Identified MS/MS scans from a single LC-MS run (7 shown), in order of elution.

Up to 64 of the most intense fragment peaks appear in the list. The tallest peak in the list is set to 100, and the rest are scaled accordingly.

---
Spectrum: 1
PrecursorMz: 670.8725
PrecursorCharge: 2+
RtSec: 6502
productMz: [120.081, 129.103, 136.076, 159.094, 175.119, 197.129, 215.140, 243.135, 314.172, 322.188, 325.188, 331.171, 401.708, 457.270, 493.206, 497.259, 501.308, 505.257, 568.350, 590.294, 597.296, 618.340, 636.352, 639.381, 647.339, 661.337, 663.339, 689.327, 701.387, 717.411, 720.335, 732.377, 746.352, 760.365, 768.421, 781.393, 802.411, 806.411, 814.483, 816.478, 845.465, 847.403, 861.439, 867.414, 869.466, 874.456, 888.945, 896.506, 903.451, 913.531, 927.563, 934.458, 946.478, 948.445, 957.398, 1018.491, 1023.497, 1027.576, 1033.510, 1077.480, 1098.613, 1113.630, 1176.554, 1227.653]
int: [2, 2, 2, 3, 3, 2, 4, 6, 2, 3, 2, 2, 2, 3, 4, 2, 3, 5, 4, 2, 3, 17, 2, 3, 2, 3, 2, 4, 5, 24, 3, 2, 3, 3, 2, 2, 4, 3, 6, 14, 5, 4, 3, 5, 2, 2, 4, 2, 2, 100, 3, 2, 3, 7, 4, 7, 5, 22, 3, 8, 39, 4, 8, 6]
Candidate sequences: {"IEANPVVLQMAR": "high"}
Monoisotopic mass: 1339.7282 Da
Matched intensity: 60%
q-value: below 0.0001
Organism: Toxoplasma gondii
Fragment annotation: 175.119 is y1, 505.257 is y4, 618.340 is y5, 717.411 is y6, 816.478 is y7, 913.531 is y8, 457.270 is y8(2+), 1027.576 is y9, 1098.613 is y10, 1227.653 is y11, 243.135 is b2, 314.172 is b3, 896.506 is y8-17, 215.140 is a2, 197.129 is int(PV)

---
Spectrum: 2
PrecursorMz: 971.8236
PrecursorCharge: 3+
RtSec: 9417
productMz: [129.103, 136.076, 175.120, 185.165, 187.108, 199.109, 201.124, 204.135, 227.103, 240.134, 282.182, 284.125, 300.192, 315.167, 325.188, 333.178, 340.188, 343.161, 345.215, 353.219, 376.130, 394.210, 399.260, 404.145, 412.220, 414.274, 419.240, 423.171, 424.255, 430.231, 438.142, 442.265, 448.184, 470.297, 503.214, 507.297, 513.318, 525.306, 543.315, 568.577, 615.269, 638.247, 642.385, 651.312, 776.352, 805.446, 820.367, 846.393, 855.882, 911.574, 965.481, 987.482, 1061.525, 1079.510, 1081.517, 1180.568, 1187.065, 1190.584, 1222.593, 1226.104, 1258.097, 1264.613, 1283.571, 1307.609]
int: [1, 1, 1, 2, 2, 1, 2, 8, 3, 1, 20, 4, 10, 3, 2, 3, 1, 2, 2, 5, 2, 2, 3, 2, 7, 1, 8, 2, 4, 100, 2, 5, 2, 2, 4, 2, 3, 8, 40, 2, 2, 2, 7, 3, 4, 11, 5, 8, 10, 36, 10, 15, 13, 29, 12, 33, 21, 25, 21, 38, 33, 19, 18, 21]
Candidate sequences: {"VSLVAATLRPETM(ox)YGQTNC(cam)YVLPEGK": "high"}
Monoisotopic mass: 2912.4412 Da
Matched intensity: 73%
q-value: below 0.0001
Fragment annotation: 204.135 is y2, 333.178 is y3, 430.231 is y4, 543.315 is y5, 805.446 is y7, 965.481 is y8, 1079.510 is y9, 1180.568 is y10, 1187.065 is y20(2+), 1222.593 is y21(2+), 1258.097 is y22(2+), 187.108 is b2, 300.192 is b3, 399.260 is b4, 470.297 is b5, 642.385 is b7, 911.574 is b9, 129.103 is y1-18, 315.167 is y3-18, 412.220 is y4-18, 525.306 is y5-18, 1190.584 is y21-64(2+), 1226.104 is y22-64(2+), 282.182 is b3-18, 199.109 is int(PE-28), 201.124 is int(SL), 227.103 is int(PE), 284.125 is int(PEG), 340.188 is int(LPE), 376.130 is int(TNC(cam)), 423.171 is int(C(cam)YV), 438.142 is int(NC(cam)Y), 638.247 is int(PETM(ox)Y), 136.076 is imm. Y

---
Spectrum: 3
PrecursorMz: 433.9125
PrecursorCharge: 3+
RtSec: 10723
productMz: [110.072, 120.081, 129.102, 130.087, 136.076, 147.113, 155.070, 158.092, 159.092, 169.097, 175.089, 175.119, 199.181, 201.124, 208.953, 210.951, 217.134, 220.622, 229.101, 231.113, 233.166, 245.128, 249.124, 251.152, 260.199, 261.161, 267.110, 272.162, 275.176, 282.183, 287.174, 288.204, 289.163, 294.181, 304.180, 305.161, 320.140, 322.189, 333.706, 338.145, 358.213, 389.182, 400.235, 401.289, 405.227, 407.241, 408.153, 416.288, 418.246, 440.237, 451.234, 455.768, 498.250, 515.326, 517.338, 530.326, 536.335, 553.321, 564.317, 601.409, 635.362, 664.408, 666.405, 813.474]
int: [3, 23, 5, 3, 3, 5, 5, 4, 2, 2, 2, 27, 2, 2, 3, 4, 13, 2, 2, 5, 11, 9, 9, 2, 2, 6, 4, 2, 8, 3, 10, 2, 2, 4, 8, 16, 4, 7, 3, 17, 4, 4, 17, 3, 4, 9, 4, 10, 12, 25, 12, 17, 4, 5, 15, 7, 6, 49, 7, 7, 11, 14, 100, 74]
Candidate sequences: {"EFIPFLLHQR": "high"}
Monoisotopic mass: 1298.7135 Da
Matched intensity: 60%
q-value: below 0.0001
Fragment annotation: 175.119 is y1, 440.237 is y3, 220.622 is y3(2+), 553.321 is y4, 666.405 is y5, 333.706 is y5(2+), 813.474 is y6, 407.241 is y6(2+), 455.768 is y7(2+), 304.180 is y7(3+), 158.092 is y1-17, 249.124 is a2, 217.134 is int(PF-28), 233.166 is int(FI-28), 245.128 is int(PF), 251.152 is int(LH), 261.161 is int(FI), 358.213 is int(FIP), 110.072 is imm. H, 120.081 is imm. F
Probably co-isolated: EHALLAFTLGVK (3+), giving 147.113 is y1, 267.110 is b2, 338.145 is b3, 416.288 is y4, 451.234 is b4, 517.338 is y5, 564.317 is b5, 664.408 is y6

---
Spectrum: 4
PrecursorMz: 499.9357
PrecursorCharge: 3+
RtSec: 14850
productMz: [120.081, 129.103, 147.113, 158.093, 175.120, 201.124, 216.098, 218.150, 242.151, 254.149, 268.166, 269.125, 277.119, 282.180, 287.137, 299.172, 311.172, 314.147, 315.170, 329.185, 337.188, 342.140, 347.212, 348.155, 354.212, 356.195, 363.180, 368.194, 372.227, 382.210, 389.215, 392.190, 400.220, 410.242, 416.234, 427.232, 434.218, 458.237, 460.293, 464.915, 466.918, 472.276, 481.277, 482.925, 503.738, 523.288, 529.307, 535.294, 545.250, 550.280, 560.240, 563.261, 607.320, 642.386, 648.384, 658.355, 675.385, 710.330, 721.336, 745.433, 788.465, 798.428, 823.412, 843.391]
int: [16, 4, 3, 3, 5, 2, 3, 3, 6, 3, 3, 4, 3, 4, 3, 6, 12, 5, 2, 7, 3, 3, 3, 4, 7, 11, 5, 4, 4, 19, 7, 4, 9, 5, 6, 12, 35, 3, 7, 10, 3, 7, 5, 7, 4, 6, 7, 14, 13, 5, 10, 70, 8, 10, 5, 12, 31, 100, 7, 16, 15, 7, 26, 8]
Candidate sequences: {"KAFLSQIFEAMGR": "high"}
Monoisotopic mass: 1496.7810 Da
Matched intensity: 57%
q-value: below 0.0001
Organism: Toxoplasma gondii
Fragment annotation: 175.120 is y1, 363.180 is y3, 434.218 is y4, 563.261 is y5, 710.330 is y6, 823.412 is y7, 347.212 is b3, 460.293 is b4, 675.385 is b6, 788.465 is b7, 158.093 is y1-17, 545.250 is y5-18, 529.307 is b5-18, 658.355 is b6-17, 329.185 is b6-18(2+), 201.124 is int(LS), 216.098 is int(SQ), 242.151 is int(QI), 277.119 is int(FE), 348.155 is int(FEA), 120.081 is imm. F

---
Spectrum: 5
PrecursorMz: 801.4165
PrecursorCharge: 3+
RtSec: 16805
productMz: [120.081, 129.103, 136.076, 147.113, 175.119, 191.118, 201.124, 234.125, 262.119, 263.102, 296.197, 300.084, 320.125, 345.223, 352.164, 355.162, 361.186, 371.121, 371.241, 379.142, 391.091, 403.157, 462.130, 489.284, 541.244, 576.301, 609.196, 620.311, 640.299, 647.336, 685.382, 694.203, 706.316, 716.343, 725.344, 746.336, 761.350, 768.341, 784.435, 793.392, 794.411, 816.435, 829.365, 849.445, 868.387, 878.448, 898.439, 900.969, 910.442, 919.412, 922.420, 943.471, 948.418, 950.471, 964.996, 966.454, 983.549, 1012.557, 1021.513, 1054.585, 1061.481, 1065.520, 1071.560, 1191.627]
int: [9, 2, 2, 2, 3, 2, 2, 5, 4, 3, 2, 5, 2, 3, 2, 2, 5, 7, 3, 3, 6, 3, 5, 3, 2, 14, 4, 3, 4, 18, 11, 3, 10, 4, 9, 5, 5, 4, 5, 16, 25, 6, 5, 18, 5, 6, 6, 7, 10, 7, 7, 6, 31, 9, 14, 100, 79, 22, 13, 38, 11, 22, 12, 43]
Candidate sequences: {"NFVLETLSC(cam)FHAPLSSVEPVR": "fairly high"}
Monoisotopic mass: 2401.2100 Da
Matched intensity: 26%
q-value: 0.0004
Organism: Toxoplasma gondii
Fragment annotation: 175.119 is y1, 371.241 is y3, 983.549 is y9, 1054.585 is y10, 793.392 is y14(2+), 1021.513 is y18(2+), 262.119 is b2, 361.186 is b3, 943.471 is b17-17(2+), 234.125 is a2, 120.081 is imm. F

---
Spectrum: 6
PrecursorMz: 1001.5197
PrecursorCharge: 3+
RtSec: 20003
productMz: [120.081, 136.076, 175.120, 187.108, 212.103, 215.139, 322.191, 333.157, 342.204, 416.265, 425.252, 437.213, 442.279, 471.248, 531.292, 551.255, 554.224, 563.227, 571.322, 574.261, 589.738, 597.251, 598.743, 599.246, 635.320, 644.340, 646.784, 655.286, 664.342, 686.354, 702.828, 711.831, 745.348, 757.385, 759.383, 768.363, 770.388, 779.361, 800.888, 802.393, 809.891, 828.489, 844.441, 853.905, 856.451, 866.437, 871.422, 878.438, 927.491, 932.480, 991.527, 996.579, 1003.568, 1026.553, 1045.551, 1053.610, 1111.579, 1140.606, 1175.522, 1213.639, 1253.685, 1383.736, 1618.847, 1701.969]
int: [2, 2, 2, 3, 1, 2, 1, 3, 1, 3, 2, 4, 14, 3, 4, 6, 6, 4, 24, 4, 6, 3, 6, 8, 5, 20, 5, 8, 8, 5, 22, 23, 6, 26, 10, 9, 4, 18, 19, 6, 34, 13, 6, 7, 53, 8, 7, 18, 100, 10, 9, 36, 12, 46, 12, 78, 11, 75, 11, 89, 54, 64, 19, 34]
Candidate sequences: {"EGKEENDGEHALLLTLLNVAVADEPAVR": "high"}
Monoisotopic mass: 3001.5356 Da
Matched intensity: 49%
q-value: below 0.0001
Organism: Toxoplasma gondii
Fragment annotation: 175.120 is y1, 442.279 is y4, 571.322 is y5, 686.354 is y6, 757.385 is y7, 856.451 is y8, 927.491 is y9, 1026.553 is y10, 1140.606 is y11, 1253.685 is y12, 563.227 is b10(2+), 598.743 is b11(2+), 655.286 is b12(2+), 711.831 is b13(2+), 768.363 is b14(2+), 425.252 is y4-17, 554.224 is b10-18(2+), 589.738 is b11-18(2+), 646.784 is b12-17(2+), 702.828 is b13-18(2+), 809.891 is b15-18(2+), 866.437 is b16-18(2+), 215.139 is int(LT), 599.246 is b11(2+) 13C

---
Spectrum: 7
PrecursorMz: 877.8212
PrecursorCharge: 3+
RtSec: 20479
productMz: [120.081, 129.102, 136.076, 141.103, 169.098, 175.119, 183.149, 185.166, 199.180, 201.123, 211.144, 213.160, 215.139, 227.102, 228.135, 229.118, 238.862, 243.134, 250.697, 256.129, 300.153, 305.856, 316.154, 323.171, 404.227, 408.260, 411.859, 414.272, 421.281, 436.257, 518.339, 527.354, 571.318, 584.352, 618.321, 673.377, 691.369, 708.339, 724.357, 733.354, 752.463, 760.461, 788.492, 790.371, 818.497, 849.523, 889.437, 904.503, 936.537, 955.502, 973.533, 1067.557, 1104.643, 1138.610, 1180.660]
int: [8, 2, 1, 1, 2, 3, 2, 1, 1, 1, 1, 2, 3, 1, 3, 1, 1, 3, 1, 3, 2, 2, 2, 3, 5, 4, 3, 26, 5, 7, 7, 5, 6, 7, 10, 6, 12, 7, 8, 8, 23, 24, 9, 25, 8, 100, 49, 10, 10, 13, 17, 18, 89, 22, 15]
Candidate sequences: {"LEPPPLLLEGSSFFPASPPQIPGLK": "fairly high"}
Monoisotopic mass: 2630.4360 Da
Matched intensity: 55%
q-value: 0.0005
Organism: Toxoplasma gondii
Fragment annotation: 414.272 is y4, 527.354 is y5, 752.463 is y7, 849.523 is y8, 936.537 is y9, 1104.643 is y11, 243.134 is b2, 760.461 is b7, 129.102 is y1-18, 691.369 is y13-17(2+), 215.139 is a2, 141.103 is int(PA-28), 169.098 is int(PA), 183.149 is int(PL-28), 211.144 is int(PL), 227.102 is int(EP), 256.129 is int(PAS), 300.153 is int(LEG), 323.171 is int(PPQ), 421.281 is int(PPLL), 436.257 is int(PPQI), 120.081 is imm. F

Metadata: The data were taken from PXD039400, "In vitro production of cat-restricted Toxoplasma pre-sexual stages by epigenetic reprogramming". Species listed for the study: Homo sapiens and Toxoplasma gondii RH. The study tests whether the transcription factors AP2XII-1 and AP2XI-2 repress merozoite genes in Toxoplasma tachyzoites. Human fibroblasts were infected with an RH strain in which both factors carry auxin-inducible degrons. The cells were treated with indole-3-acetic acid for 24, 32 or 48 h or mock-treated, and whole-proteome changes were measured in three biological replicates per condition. Recorded for this sample: strain: RH AP2XII-1 mAID / AP2XI-2 mAID; material: infected human foreskin fibroblast cells; genotype: AP2XII-1 and AP2XI-2 conditional double knockdown (auxin-inducible degron); treatment: indole-3-acetic acid (AP2 depletion); time: 48 h; medium: DMEM with 10% fetal bovine serum. The proteins had been digested by trypsin. Measured on Q Exactive HF.